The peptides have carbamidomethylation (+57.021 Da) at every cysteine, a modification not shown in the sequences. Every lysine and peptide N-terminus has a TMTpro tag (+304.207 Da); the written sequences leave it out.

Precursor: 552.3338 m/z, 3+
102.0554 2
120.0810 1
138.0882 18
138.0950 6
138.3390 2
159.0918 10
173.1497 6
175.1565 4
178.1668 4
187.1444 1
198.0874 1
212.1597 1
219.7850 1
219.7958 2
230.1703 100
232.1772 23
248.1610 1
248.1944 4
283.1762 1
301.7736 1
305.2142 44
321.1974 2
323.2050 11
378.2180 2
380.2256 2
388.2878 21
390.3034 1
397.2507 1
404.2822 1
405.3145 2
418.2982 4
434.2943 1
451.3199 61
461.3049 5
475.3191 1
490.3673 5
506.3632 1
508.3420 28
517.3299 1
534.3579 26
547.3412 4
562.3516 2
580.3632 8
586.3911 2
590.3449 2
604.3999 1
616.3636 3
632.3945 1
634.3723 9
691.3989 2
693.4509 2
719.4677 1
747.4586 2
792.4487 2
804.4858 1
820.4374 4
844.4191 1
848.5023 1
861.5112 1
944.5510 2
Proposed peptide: IESIGGTLEK
Confidence: confident, 99%
Chemical formula: C61[13C]14H129N13[15N]4O23 | Calculated mass: 1653.9798 Da | Intensity explained: 32% | Cleavages seen: 9 of 9 | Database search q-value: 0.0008
Fragment assignments:
* 451.32 = y1
* 305.21 = cleaved tag
* 634.37 = b3
* 580.36 = y2
* 547.34 = b2
* 418.30 = b1
* 616.36 = b3-H2O
* 747.46 = b4
* 102.06 = immonium E
* 693.45 = y3
* 562.35 = y2-H2O
* 861.51 = b6
* 804.49 = b5
* 719.47 = a4
* 434.29 = y1-NH3
* 390.30 = a1

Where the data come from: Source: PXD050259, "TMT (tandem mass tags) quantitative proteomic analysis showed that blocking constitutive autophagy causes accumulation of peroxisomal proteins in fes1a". Sample source (organism): Arabidopsis thaliana. The sample: material: seedlings; medium: MS solid medium. The digestion used trypsin. Acquisition details: instrument Q Exactive HF, fragmentation HCD.